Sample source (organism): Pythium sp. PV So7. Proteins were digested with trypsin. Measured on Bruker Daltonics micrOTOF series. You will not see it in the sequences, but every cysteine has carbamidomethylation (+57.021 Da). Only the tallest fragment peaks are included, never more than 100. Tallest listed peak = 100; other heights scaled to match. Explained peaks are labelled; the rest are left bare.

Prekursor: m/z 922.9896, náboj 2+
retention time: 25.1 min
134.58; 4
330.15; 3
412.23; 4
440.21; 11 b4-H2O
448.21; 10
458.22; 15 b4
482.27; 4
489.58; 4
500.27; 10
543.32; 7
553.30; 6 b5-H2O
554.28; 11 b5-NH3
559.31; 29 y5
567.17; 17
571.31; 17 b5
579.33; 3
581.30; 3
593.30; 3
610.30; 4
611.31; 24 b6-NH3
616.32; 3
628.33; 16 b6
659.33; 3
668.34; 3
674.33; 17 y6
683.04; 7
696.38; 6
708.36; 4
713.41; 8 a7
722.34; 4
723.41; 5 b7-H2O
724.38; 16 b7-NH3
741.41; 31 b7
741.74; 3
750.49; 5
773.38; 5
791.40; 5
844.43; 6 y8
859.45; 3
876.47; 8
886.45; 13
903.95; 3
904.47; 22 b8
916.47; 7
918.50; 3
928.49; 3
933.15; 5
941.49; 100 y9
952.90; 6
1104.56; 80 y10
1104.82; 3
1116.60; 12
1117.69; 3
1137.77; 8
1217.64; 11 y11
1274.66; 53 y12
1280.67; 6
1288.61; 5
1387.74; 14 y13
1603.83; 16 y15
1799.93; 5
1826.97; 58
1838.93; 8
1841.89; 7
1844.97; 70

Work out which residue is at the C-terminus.
The residue is lysine (K).

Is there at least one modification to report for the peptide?
None.

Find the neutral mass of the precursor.
1843.965 Da, obtained as 2 × (m/z − 1.00728).

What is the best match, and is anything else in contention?
QISELGIYPAVDPLDSK (prob. 0.99)

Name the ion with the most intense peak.
Peak m/z 941.49 -> y9: the last 9 residues (PAVDPLDSK), charge 1+.

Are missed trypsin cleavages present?
There are none.

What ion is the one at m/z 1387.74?
The identity of the m/z 1387.74 peak is y13: the last 13 residues (LGIYPAVDPLDSK), charge 1+.

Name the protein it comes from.
ATP synthase subunit beta (Poli38472_009869, A0A8K1CF99, Pythium oligandrum), residues 358 to 374 (not unique: other genes encoding it, 1).